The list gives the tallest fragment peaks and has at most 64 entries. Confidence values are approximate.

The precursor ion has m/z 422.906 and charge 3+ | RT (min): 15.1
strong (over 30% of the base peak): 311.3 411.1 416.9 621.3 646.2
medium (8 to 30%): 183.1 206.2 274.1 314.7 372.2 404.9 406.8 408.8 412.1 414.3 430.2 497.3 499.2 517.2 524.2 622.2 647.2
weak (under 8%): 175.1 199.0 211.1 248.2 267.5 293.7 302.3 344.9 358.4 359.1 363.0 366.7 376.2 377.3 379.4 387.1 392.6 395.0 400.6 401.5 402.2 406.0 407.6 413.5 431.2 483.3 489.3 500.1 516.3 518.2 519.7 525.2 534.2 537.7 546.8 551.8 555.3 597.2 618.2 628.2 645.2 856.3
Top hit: [+229.1629]-EASEPIHVR
Chance of being right: 0.99
Next best: none close
Formula: C52[13C]4H92N15[15N]O17; Explained intensity: 70%; From protein: Exonuclease 1 (EXO1, Q9UQ84); Protein positions: 12-20; Protein's organism: Homo sapiens; Observed mass: 1265.696 Da; Residues whose order the peaks leave open: none
Annotation:
311.3  y5^2+
646.2  b4
411.1  y3
416.9  parent-H2O^3+
621.3  y5
517.2  b3
647.2  b4 iso1
499.2  b3-H2O
524.2  y4
622.2  y5 iso1
206.2  y3^2+
430.2  b2
372.2  b5^2+
274.1  y2
314.7  b4-H2O^2+
497.3  b7^2+
546.8  b8^2+
175.1  y1
500.1  b3-H2O iso1
359.1  b1
518.2  b3 iso1
525.2  y4 iso1
431.2  b2 iso1

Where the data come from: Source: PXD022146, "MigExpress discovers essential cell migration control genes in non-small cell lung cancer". Organism: Homo sapiens. Sample details: material: cultured cells (cell lysate); medium: RPMI with 10% FBS. The proteins had been digested by trypsin. Fragmentation by CID; spectra measured on Orbitrap Fusion Lumos. Fragment m/z values are accurate only to about 0.5.